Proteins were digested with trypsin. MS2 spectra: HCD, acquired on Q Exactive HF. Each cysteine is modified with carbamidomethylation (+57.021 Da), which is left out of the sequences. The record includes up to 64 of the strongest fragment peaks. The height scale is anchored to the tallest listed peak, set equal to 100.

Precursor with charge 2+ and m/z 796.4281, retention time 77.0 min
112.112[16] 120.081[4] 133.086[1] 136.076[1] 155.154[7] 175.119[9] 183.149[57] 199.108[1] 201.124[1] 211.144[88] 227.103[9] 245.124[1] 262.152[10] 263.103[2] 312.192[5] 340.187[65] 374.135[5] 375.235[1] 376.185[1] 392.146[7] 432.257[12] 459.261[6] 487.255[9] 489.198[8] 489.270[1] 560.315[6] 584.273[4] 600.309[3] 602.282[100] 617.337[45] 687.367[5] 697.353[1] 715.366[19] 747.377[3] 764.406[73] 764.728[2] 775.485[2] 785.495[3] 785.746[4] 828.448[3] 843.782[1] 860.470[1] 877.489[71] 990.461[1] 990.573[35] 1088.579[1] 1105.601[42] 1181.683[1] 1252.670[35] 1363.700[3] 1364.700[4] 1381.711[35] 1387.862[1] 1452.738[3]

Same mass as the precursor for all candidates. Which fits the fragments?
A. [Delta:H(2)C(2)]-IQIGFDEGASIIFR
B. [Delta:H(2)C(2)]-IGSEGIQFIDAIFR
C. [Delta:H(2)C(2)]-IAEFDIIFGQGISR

[Delta:H(2)C(2)]-IAEFDIIFGQGISR, choice C. For the b and y ions, the match counts are 2 for A, 2 for B and 19 for C.

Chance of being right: 85%
Annotation:
a1	112.112
imm F	120.081
y1	175.119
a2	183.149
internal IS	201.124
b2	211.144
y2-NH3	245.124
y2	262.152
internal FD	263.103
a3	312.192
b3	340.187
internal EFD-H2O	374.135
y3	375.235
internal FDI	376.185
internal EFD	392.146
y4	432.257
a4	459.261
b4	487.255
internal FDII	489.270
y5	560.315
b5-H2O	584.273
y6-NH3	600.309
b5	602.282
y6	617.337
a6	687.367
b6-H2O	697.353
b6	715.366
y7-NH3	747.377
y7	764.406
b7	828.448
y8-NH3	860.470
y8	877.489
y9	990.573
y10-NH3	1088.579
y10	1105.601
y11	1252.670
y12-H2O	1363.700
y12-H2O isotope	1364.700
y12	1381.711
y13	1452.738